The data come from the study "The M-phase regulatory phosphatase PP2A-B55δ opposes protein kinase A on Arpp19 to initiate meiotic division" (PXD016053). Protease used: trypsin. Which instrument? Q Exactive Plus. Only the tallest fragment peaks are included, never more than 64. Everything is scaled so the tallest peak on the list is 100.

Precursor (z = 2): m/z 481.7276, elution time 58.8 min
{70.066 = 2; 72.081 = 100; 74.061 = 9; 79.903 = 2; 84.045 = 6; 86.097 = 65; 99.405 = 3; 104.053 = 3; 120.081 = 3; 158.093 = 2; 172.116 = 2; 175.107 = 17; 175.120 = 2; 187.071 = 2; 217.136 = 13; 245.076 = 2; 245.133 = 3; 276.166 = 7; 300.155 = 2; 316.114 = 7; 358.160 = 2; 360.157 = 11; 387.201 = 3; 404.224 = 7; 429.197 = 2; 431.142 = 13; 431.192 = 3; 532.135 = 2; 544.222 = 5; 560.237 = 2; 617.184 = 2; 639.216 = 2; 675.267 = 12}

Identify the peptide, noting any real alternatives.
MLDAEDIVG
Est. probability: 99%

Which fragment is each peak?
y2 175.107, b2 245.133, b3 360.157, b4 431.192, b5 560.237, b6 675.267, a2 217.136, internal DA 187.071, internal ED 245.076, internal LDA 300.155, internal DAE 316.114, internal EDI 358.160, internal LDAE 429.197, internal DAED 431.142, immonium V 72.081, immonium E-18 84.045, immonium L/I 86.097, immonium M 104.053

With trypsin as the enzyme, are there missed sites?
Missed cleavages: none.

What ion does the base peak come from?
The peak at m/z 72.081 comes from immonium V, that is, the immonium ion of valine.

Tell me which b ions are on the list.
b2, b3, b4, b5 and b6.

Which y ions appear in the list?
y2.